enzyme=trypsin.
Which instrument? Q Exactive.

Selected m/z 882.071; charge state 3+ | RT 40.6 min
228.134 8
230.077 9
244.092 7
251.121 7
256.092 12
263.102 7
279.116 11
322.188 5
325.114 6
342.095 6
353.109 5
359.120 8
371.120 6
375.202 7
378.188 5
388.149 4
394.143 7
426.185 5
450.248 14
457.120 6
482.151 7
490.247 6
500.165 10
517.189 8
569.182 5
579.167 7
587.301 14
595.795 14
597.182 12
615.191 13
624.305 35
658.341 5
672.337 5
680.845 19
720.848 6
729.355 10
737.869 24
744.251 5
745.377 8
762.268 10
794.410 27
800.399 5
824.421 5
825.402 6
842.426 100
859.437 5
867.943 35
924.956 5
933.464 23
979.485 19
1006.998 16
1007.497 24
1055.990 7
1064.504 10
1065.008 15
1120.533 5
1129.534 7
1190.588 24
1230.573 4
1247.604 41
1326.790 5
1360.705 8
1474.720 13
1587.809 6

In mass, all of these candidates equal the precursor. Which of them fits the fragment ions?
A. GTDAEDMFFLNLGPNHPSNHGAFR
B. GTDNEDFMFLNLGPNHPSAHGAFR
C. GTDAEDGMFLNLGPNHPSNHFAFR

Select B (GTDNEDFMFLNLGPNHPSAHGAFR).

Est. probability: 99%
Ion assignments: {"y8": 842.426, "y12": 1247.604, "y12^2": 624.305, "y16^2": 867.943, "y15^2": 794.410, "y11": 1190.588, "y18^2 iso1": 1007.497, "y14^2": 737.869, "y17^2": 933.464, "y13^2": 680.845, "y9": 979.485, "y18^2": 1006.998, "y19^2 iso1": 1065.008, "y5": 587.301, "y4": 450.248, "y11^2": 595.795, "y14": 1474.720, "b6-NH3": 615.191, "b3-H2O": 256.092, "int FM": 279.116, "y14-NH3^2": 729.355, "y19^2": 1064.504, "b5-NH3": 500.165, "int DN": 230.077, "int LN": 228.134, "b5": 517.189, "int DNE": 359.120, "y7": 745.377, "y19-NH3^2": 1055.990, "int FLN": 375.202, "int DF": 263.102, "int NE": 244.092, "int DFM": 394.143, "int FM-CO": 251.121, "y15": 1587.809, "y9^2": 490.247, "y8-NH3": 825.402, "b4-NH3": 371.120, "y6": 658.341, "y16-NH3^2": 859.437, "y13-NH3^2": 672.337, "y17-NH3^2": 924.956, "y2": 322.188, "int FMF": 426.185, "y8-H2O": 824.421, "y12-NH3": 1230.573, "b4": 388.149}